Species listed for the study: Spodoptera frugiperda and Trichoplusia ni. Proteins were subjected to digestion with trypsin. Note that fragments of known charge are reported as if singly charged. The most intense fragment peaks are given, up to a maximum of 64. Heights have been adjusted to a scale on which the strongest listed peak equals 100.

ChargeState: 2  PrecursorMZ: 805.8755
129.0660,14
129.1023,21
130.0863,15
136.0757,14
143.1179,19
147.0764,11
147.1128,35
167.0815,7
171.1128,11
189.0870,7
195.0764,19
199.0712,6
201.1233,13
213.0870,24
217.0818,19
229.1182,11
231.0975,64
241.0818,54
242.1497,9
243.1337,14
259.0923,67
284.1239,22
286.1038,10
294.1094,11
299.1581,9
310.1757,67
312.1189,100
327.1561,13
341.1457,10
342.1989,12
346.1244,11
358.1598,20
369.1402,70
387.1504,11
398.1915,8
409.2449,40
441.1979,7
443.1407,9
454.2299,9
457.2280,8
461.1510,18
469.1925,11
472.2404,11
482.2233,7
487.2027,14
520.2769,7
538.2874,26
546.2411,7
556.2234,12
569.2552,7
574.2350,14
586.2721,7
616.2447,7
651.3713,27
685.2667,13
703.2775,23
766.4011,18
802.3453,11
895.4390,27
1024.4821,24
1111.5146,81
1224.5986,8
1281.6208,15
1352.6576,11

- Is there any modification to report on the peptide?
  No reportable modification.

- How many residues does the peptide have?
  Length: 14 residues.

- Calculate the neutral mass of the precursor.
  It comes to 1609.736 Da, via (m/z − 1.00728) × 2.

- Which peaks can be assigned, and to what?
  129.0660 → internal AG
129.1023 → y1-H2O
130.0863 → y1-NH3
136.0757 → imm(Y)
143.1179 → internal GL-CO
147.1128 → y1
171.1128 → internal GL
189.0870 → internal SE-CO
199.0712 → internal SE-H2O
201.1233 → internal LS
217.0818 → internal SE
229.1182 → internal DL
231.0975 → a2
241.0818 → b2-H2O
242.1497 → internal AGL
243.1337 → internal LE
259.0923 → b2
310.1757 → y2
312.1189 → b3-H2O
346.1244 → internal SEE
358.1598 → internal EDL
369.1402 → b4-H2O
387.1504 → b4
409.2449 → y3
457.2280 → internal DLEV
461.1510 → internal SEED
482.2233 → b5-H2O
487.2027 → internal EEDL
520.2769 → y4-H2O
538.2874 → y4
569.2552 → b6-H2O
651.3713 → y5
766.4011 → y6
895.4390 → y7
1024.4821 → y8
1111.5146 → y9
1224.5986 → y10
1281.6208 → y11
1352.6576 → y12

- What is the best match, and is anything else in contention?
  EEAGLSEEDLEVYK
Confidence in the match: near certain, 99%